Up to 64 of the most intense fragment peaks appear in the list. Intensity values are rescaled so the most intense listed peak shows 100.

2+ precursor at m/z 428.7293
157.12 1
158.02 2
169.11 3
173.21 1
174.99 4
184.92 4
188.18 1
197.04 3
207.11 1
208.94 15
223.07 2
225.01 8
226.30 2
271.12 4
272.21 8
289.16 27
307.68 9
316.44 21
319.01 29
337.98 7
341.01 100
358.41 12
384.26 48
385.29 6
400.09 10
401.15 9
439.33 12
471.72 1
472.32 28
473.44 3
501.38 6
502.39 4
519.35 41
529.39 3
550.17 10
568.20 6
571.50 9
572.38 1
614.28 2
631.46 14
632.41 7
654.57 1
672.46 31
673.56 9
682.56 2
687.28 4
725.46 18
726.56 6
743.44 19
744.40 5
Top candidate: [-17.0265]-QILTENR (prob. 0.99)
Modifications: cyclisation to pyroglutamate on the N-terminus; Chemical formula: C36H61N11O13; Theoretical neutral mass: 855.4450 Da; Precursor mass error: -1.1 ppm; Share of listed intensity explained: 22%; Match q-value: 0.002; From protein: ATP-dependent zinc metalloprotease FtsH (ftsH, P37476); Residues: 570-576; Precursor neutral mass: 855.444 Da
Fragment matches:
m/z 174.99: y1
m/z 289.16: y2
m/z 519.35: y4
m/z 225.01: b2
m/z 439.33: b4
m/z 568.20: b5
m/z 271.12: y2-H2O
m/z 272.21: y2-NH3
m/z 501.38: y4-H2O
m/z 550.17: b5-H2O
m/z 197.04: a2

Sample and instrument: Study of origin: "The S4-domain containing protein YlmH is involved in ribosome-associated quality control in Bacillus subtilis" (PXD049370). Organism(s): Bacillus subtilis subsp. subtilis str. 168. Experimental condition: strain: 168; material: cells; medium: LB; extract: anti-FLAG affinity pull-down, in-gel tryptic digest. The proteins were cleaved with trypsin. Recorded on Q Exactive Plus. Fragment m/z values are accurate only to about 0.5.